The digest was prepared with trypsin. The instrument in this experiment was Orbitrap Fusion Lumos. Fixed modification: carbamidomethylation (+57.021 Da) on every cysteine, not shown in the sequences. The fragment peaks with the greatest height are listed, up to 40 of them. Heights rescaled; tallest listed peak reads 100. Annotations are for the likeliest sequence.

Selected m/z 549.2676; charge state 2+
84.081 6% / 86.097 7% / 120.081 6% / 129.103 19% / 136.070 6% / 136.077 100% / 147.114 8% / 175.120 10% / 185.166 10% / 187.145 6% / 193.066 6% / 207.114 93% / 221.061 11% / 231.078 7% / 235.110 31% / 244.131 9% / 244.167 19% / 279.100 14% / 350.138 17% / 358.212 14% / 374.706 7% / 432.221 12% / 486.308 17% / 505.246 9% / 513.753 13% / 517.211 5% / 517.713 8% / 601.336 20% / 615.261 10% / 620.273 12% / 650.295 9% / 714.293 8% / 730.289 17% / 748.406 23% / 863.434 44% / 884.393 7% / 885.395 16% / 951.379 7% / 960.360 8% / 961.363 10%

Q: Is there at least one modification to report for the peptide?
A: Yes, record deamidation on N5.

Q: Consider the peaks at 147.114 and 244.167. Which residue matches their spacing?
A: The separation is 97.053, consistent with proline (P) at residue mass 97.053.

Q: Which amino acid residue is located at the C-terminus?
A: Lysine (K)

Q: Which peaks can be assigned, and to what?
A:
y1 +K	147.114
y2 +P	244.167
y3 +N	358.212
y4 +K	486.308
y5 +N(deam)	601.336
y6 +F	748.406
y6^2	374.706
y7 +D	863.434
y7^2	432.221
y8^2 +Y	513.753
b2 +AY	235.110
b3 +D	350.138
y1-H2O	129.103
a2	207.114
int. N(deam)K	244.131
int. YD	279.100
int. FN(deam)KN	505.246
immonium K-NH3	84.081
immonium F	120.081
immonium Y	136.077

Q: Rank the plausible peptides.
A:
- AYDFN(deam)KNPK (99%)

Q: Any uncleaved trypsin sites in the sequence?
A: 1, C-terminal to K6.

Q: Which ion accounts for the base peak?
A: Ion: immonium Y. m/z: 136.077. Corresponds to the immonium ion of tyrosine.